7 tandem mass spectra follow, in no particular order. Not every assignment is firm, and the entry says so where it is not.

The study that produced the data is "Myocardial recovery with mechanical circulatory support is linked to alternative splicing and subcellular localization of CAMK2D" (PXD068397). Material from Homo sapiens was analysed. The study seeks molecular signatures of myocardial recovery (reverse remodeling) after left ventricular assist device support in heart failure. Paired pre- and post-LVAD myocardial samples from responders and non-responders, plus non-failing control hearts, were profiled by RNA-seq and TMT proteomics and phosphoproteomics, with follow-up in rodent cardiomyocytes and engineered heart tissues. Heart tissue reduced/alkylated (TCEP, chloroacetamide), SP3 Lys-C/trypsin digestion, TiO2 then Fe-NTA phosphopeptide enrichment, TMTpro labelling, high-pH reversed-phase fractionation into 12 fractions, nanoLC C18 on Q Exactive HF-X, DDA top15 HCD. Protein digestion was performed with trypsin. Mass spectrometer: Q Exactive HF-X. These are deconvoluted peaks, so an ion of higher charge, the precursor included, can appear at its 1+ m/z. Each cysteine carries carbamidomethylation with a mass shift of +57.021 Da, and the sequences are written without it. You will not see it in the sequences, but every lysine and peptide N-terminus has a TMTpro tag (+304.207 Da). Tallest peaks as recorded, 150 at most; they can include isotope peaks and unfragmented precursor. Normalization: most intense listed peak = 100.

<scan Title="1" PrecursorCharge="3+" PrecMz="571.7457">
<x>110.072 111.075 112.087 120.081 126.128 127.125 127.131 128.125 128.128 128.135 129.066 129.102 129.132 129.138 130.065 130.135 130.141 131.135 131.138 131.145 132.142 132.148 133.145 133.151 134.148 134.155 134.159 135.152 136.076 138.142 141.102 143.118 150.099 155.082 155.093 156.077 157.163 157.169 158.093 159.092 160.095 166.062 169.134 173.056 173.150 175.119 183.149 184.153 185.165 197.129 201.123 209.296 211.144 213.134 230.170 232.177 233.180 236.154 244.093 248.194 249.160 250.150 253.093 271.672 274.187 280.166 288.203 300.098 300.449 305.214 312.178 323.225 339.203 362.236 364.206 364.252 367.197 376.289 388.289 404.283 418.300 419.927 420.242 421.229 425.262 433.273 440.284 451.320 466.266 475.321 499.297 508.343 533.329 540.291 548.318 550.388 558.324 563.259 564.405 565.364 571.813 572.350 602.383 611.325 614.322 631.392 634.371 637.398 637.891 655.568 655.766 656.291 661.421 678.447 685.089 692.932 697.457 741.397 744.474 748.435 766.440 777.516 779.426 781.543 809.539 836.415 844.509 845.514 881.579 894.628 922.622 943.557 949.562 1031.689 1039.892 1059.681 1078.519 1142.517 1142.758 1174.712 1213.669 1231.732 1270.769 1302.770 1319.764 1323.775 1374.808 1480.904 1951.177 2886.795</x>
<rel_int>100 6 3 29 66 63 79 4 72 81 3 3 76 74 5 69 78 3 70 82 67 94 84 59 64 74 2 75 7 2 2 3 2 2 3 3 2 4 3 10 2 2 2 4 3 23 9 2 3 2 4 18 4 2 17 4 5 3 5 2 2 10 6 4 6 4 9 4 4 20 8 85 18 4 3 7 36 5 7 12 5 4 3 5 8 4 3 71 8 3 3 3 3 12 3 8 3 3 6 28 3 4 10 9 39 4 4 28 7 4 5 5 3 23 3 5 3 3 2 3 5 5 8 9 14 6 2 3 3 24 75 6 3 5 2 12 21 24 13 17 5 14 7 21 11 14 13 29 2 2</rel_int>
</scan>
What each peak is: -
Possible identities: unassigned

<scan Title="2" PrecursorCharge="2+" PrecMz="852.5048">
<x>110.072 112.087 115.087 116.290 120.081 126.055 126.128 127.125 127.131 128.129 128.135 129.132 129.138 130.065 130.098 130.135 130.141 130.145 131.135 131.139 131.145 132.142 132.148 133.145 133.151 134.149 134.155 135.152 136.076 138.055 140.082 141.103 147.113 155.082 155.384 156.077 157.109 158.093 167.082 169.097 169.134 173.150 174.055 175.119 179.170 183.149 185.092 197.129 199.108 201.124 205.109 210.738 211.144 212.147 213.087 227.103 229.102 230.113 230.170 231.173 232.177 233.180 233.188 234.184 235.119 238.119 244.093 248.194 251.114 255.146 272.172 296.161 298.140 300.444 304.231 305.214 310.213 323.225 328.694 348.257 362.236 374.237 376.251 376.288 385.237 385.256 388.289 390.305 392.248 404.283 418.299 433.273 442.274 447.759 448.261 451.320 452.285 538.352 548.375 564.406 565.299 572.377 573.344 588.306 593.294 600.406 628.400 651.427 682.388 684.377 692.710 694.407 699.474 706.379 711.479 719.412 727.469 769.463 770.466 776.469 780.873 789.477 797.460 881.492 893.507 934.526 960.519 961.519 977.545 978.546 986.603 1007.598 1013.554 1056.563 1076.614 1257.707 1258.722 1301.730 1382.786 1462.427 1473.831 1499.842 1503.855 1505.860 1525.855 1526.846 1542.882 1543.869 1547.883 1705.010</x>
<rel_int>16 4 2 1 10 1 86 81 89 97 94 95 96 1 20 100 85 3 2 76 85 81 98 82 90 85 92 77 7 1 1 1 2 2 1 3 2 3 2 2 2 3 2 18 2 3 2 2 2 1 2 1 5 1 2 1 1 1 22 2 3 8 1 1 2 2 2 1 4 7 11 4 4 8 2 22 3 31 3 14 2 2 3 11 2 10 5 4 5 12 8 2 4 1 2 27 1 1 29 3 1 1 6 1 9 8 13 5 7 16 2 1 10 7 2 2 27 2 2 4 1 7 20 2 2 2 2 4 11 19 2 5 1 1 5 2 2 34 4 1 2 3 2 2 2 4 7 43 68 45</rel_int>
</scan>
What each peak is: -
Possible identities: none found

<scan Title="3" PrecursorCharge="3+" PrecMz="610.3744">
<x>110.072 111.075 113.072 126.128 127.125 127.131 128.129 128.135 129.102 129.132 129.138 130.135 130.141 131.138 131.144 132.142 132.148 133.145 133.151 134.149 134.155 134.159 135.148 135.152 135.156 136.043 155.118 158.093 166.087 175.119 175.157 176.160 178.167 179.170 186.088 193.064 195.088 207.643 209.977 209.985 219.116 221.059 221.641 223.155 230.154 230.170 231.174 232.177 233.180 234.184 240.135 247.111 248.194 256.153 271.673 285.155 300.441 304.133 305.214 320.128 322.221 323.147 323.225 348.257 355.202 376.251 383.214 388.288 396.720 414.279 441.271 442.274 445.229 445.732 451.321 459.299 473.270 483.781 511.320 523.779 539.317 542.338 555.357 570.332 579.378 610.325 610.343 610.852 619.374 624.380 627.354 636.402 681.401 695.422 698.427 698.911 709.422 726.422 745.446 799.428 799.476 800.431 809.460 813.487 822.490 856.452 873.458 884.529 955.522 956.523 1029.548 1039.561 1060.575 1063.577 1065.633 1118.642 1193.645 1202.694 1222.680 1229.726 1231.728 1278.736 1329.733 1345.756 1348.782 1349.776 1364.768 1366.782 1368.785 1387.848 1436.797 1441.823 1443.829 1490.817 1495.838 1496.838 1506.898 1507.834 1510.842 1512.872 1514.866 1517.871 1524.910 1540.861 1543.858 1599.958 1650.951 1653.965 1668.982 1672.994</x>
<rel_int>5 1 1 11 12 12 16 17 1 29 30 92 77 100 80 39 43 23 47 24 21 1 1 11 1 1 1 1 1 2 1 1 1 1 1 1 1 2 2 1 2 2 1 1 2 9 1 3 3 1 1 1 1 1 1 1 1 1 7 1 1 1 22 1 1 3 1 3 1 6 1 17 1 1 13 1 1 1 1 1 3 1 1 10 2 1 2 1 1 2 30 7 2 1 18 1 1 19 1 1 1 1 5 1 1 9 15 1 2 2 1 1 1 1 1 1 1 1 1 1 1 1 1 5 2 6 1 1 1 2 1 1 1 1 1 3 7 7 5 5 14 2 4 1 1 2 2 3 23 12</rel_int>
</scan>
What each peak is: -
Possible identities: none found

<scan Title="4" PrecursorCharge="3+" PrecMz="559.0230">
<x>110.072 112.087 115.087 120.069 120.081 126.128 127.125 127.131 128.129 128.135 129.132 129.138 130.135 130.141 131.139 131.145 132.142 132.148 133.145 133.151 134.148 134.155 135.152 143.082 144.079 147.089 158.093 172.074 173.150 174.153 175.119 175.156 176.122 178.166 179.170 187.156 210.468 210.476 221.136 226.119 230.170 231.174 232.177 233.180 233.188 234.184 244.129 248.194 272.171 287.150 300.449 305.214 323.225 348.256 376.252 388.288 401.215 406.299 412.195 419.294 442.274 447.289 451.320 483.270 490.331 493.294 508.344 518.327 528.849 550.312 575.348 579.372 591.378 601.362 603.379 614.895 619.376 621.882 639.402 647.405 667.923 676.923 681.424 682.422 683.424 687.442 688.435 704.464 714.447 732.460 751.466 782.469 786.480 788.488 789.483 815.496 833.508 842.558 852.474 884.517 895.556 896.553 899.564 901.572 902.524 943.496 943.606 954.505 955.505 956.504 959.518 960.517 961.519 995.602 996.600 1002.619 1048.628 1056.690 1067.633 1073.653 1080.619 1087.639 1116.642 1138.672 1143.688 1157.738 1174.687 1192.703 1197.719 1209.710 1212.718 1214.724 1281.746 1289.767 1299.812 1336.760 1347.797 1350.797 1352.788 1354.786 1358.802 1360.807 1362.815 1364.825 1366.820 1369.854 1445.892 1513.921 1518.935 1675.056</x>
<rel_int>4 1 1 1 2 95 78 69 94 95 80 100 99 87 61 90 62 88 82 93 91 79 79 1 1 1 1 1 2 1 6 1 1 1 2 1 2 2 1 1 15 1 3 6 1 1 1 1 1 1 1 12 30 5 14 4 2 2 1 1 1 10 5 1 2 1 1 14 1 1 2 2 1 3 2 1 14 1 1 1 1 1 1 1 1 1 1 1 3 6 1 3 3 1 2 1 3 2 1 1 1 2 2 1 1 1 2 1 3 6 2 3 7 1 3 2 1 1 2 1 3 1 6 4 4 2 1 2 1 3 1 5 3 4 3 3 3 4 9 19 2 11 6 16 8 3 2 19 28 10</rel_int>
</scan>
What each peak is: -
Possible identities: unassigned

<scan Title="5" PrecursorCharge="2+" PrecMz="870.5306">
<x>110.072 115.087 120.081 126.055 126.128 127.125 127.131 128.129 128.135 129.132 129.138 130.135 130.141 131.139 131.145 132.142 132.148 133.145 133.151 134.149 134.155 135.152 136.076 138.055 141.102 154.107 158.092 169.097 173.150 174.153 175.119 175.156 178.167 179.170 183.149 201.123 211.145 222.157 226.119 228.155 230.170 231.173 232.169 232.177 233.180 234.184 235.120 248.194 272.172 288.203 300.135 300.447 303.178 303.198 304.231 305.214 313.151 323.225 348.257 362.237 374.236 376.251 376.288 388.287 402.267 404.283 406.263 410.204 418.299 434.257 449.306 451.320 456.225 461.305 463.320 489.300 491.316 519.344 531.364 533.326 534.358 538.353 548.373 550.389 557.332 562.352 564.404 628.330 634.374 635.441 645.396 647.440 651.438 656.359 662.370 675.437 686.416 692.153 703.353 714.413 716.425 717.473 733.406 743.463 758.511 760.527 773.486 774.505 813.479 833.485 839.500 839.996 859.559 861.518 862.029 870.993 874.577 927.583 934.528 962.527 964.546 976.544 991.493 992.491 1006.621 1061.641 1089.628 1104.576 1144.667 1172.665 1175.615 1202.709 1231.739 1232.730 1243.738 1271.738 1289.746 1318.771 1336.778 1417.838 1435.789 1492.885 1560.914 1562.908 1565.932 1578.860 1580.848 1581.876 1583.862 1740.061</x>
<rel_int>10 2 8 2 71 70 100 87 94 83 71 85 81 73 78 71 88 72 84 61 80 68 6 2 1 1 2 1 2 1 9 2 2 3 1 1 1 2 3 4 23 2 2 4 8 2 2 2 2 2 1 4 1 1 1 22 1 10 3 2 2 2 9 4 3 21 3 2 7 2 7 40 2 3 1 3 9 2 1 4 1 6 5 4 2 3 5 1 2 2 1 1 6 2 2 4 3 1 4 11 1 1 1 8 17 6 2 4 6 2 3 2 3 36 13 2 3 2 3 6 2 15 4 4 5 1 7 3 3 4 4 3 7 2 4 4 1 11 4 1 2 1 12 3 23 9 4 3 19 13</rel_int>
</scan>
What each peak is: -
Possible identities: unknown

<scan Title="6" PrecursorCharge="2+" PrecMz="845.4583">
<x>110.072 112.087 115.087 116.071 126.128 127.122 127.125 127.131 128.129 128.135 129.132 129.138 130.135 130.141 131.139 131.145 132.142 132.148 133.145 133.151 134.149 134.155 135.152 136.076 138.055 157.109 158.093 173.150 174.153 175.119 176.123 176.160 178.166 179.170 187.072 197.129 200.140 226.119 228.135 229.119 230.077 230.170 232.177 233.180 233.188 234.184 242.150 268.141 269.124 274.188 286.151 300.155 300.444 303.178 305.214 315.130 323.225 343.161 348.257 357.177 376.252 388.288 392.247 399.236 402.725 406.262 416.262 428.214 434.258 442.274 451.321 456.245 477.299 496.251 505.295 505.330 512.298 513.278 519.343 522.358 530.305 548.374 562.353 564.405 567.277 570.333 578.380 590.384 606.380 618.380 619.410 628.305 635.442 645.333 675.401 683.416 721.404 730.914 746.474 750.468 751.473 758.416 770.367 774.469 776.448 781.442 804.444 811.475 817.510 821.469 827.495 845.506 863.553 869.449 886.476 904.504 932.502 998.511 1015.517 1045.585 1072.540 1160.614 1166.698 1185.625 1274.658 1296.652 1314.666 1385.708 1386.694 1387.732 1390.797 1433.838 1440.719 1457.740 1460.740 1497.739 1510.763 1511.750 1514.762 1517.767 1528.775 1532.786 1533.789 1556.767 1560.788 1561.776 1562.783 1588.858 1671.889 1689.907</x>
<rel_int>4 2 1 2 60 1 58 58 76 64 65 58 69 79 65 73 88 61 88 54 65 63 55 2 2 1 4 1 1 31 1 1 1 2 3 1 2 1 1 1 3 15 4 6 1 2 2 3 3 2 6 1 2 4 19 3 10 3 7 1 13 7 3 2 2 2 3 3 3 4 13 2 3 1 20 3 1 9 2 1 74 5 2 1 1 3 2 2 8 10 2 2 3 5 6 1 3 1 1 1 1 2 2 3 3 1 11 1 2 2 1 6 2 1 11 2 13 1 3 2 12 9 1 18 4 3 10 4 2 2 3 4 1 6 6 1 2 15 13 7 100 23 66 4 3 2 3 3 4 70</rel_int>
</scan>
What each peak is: 112.087 Imm-R-NH3 | 126.128 tag reporter | 127.122 tag reporter | 127.125 tag reporter | 127.131 tag reporter | 128.129 tag reporter | 128.135 tag reporter | 129.132 tag reporter | 129.138 tag reporter | 130.135 tag reporter | 130.141 tag reporter | 131.139 tag reporter | 131.145 tag reporter | 132.142 tag reporter | 132.148 tag reporter | 133.145 tag reporter | 133.151 tag reporter | 134.149 tag reporter | 134.155 tag reporter | 135.152 tag reporter | 157.109 y1-H2O | 158.093 y1-NH3 | 175.119 y1 | 176.123 y1+i | 305.214 cleaved tag | 348.257 a1 | 376.252 b1 | 628.305 y7-NH3 | 645.333 y7 | 675.401 b4 | 758.416 y8 | 776.448 a5 | 804.444 b5 | 869.449 y9-NH3 | 886.476 y9 | 904.504 a6 | 932.502 b6 | 1015.517 y10 | 1045.585 b7 | 1296.652 y13-H2O | 1314.666 y13 | 1689.907 precursor
Possible identities:
1. AGLEEQLEAGVGGR, 0.50
2. AGLEQELEAGVGGR, 0.15
These differ by one swap of neighbours.

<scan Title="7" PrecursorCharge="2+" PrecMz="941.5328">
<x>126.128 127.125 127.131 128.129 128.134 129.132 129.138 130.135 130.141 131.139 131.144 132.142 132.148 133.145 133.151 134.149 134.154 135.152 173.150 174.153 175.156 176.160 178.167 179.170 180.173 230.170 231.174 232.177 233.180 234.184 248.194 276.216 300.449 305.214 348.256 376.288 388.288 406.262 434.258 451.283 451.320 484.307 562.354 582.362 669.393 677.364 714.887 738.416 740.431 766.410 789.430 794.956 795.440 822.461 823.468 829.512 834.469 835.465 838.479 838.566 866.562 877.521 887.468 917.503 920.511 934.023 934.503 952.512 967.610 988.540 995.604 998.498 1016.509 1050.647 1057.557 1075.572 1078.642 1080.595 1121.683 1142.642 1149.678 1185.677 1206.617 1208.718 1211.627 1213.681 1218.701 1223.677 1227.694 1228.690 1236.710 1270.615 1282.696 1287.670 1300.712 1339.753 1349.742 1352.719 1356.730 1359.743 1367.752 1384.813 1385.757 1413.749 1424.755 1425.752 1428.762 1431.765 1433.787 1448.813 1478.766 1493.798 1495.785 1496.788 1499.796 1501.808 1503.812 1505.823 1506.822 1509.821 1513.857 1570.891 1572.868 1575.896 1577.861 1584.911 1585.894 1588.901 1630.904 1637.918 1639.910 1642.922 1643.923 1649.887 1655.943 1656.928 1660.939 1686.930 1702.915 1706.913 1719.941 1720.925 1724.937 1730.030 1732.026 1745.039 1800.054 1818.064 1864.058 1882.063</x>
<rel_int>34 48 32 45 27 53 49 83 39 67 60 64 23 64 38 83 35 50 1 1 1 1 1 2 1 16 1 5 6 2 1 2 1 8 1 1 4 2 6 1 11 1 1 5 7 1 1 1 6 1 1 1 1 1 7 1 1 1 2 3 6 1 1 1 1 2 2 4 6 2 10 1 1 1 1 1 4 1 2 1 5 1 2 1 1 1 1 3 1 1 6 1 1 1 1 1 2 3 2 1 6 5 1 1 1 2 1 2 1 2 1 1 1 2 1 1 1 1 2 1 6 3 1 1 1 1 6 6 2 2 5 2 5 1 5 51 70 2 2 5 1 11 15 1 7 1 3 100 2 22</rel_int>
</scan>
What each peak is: 126.128 tag reporter | 127.125 tag reporter | 127.131 tag reporter | 128.129 tag reporter | 128.134 tag reporter | 129.132 tag reporter | 129.138 tag reporter | 130.135 tag reporter | 130.141 tag reporter | 131.139 tag reporter | 131.144 tag reporter | 132.142 tag reporter | 132.148 tag reporter | 133.145 tag reporter | 133.151 tag reporter | 134.149 tag reporter | 134.154 tag reporter | 135.152 tag reporter | 305.214 cleaved tag | 406.262 a1 | 434.258 b1 | 451.320 y1 | 582.362 y2 | 669.393 y3 | 740.431 y4 | 823.468 y5-CH4SO | 838.566 a2 | 866.562 b2 | 887.468 y5 | 952.512 y6-CH4SO | 967.610 a3 | 995.604 b3 | 998.498 y6-H2O | 1016.509 y6 | 1078.642 b4-CH4SO | 1142.642 b4 | 1149.678 b5-CH4SO | 1185.677 a5 | 1213.681 b5 | 1236.710 b6-CH4SO | 1282.696 b6-H2O | 1300.712 b6 | 1367.752 b7-CH4SO | 1384.813 y7-CH4SO | 1413.749 b7-H2O | 1448.813 y7 | 1882.063 precursor
Possible identities:
1. EKEM[Oxidation]ASMK, 0.90
Intensity explained: 71%; Bonds covered: 7 of 7; From protein: Myosin-7 (MYH7, P12883); Residues the ladder does not order: none